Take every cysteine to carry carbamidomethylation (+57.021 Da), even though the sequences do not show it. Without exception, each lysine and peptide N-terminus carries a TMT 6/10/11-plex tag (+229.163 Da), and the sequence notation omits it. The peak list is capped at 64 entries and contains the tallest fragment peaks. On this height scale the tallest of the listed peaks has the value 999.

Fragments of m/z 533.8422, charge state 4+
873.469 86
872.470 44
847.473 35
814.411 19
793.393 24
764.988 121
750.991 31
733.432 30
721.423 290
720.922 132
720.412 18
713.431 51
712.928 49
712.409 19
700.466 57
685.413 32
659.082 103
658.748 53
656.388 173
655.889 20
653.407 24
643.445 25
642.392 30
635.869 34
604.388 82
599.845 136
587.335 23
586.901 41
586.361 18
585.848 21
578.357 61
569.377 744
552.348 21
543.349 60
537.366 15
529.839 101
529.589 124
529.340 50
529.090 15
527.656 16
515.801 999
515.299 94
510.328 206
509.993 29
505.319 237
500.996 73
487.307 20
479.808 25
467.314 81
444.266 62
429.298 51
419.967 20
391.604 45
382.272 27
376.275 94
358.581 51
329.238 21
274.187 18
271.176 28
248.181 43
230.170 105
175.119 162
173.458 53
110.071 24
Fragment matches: 376.28 [y1], 505.32 [y2], 604.39 [y3], 733.43 [y4], 847.47 [y5], 537.37 [b3++], 358.58 [b3+++], 586.90 [b4++], 391.60 [b4+++], 643.45 [b5++], 429.30 [b5+++], 700.47 [b6++], 467.31 [b6+++], 764.99 [b7++], 510.33 [b7+++], 543.35 [b8+++], 586.36 [b9+++], 487.31 [y2-H2O], 529.34 [precursor-H2O++++], 529.59 [precursor-NH3++++], 230.17 [intact tag], 529.84 [precursor-NH3++++ M+1]
Candidates, best first:
1) KKEVINEVEK (0.99)
Modified residues: only the fixed ones
Molecular formula: C85[13C]16H174N18[15N]4O26
Precursor neutral mass: 2131.340 Da
Order not fixed by the main ion series: K1-E3

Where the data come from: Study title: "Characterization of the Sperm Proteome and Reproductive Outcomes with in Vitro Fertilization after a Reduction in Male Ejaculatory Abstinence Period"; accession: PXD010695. Sample species: Homo sapiens. Sample conditions: material: sperm from semen; clinical group: normal. Cleavage enzyme: trypsin. These are HCD spectra acquired on Orbitrap Fusion.